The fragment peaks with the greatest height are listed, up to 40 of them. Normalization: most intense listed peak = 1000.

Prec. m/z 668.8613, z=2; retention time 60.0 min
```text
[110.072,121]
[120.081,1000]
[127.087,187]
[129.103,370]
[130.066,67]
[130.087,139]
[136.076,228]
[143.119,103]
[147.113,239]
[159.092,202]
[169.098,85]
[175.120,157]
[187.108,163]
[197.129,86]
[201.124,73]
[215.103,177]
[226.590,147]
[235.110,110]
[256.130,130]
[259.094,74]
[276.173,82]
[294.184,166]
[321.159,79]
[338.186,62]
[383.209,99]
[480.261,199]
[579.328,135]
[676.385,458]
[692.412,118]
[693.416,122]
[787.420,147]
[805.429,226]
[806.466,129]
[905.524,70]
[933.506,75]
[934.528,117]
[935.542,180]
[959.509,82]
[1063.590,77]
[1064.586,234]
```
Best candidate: SSVEELLQIYR, 98%
Formula: C59H97N15O20
Mass error: +3.5 ppm
Explained intensity: 16%
Backbone bonds with an ion: 6 of 10
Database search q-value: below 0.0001
Precursor neutral mass: 1335.708 Da
Labelled peaks: 136.08: immonium Y, 175.12: y1, 579.33: y4, 256.13: b3-H2O, 692.41: y5, 934.53: y7, 321.16: y2-NH3, 1063.59: y8, 338.19: y2

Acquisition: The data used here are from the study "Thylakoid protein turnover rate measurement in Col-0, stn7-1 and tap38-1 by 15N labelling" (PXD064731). The biological material was derived from Arabidopsis thaliana. Sample conditions: strain: Col-0; genotype: wild type; treatment: 15N metabolic labelling. Digested with trypsin. The fragmentation method was HCD, and the measurements were made on Orbitrap Exploris 240.